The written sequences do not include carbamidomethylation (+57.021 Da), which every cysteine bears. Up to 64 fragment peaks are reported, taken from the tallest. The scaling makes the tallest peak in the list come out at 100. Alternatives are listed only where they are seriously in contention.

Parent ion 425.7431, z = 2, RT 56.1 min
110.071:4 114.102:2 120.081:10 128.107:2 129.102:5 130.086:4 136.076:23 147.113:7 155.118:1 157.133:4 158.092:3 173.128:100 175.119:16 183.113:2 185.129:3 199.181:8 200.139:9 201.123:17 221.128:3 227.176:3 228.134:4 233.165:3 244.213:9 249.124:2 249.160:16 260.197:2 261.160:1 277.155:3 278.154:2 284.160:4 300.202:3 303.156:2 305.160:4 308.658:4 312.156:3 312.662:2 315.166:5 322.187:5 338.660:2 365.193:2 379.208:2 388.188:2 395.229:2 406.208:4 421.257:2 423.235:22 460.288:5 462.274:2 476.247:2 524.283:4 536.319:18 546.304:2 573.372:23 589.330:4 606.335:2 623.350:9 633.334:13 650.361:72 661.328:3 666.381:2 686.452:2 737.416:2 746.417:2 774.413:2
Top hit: SLNITFR (0.99)
Molecular formula: C38H63N11O11
Observed mass: 849.472 Da
Fragment ions: 175.119 [y1] | 322.187 [y2] | 423.235 [y3] | 536.319 [y4] | 650.361 [y5] | 201.123 [b2] | 315.166 [b3] | 158.092 [y1-NH3] | 305.160 [y2-NH3] | 406.208 [y3-NH3] | 633.334 [y5-NH3] | 746.417 [y6-NH3] | 183.113 [b2-H2O] | 173.128 [a2] | 200.139 [int. LN-CO] | 221.128 [int. TF-CO] | 228.134 [int. LN] | 249.124 [int. TF] | 476.247 [int. NITF] | 120.081 [immonium F]

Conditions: The sample was obtained from Entamoeba histolytica HM-1:IMSS. Experimental condition: strain: HM-1:IMSS; material: trophozoites; genotype: empty vector (pEhEx-HA mock); treatment: DSP crosslinking; medium: BIS medium; extract: anti-HA co-immunoprecipitation eluate. Proteolysis was carried out with trypsin. Note that the instrument was Orbitrap Fusion Lumos.